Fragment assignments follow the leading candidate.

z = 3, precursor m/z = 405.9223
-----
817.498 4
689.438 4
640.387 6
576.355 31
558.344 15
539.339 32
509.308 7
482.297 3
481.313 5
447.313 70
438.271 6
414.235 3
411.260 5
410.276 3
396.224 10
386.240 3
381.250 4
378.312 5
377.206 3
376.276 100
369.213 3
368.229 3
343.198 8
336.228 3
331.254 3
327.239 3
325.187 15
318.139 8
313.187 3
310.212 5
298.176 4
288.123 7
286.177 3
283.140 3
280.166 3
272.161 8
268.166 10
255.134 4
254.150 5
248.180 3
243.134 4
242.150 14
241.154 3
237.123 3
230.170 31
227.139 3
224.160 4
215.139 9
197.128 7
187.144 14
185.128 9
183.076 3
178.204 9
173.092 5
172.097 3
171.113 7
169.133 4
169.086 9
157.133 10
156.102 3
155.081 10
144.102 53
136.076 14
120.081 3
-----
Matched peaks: 155.081 (internal-AT-H2O), 157.133 (a2+), 171.113 (internal-LG), 173.092 (internal-AT), 185.128 (b2+), 187.144 (internal-TL-CO), 197.128 (internal-TL-H2O), 215.139 (internal-TL), 224.160 (y2++), 230.170 (whole tag), 242.150 (internal-LGA), 243.134 (internal-LE), 254.150 (internal-TLG-H2O), 268.166 (b3-H2O+), 272.161 (internal-TLG), 280.166 (y3-NH3++), 286.177 (b3+), 343.198 (internal-ATLG), 368.229 (y9+++), 376.276 (y1+), 381.250 (b4-H2O+), 438.271 (b5-H2O+), 447.313 (y2+), 509.308 (b6-H2O+), 558.344 (y3-H2O+), 576.355 (y3+), 689.438 (y4+), 817.498 (y6+)
Peptide matches:
* LATLGALEAK(tmt) (0.99)
Modifications: a TMT 6/10/11-plex tag on K10; Chemical formula: C52[13C]4H99N12[15N]O16; Precursor error: +1.1 ppm; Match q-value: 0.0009; Protein match: Ectonucleoside triphosphate diphosphohydrolase 5 (Entpd5, Q9WUZ9); Neutral mass: 1214.745 Da; Residues whose order the peaks leave open: G5-A6

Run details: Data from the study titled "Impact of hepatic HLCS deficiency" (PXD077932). The sample is from Mus musculus. The proteins had been digested by trypsin. The spectra come from Orbitrap Fusion Lumos, and fragmentation was by HCD.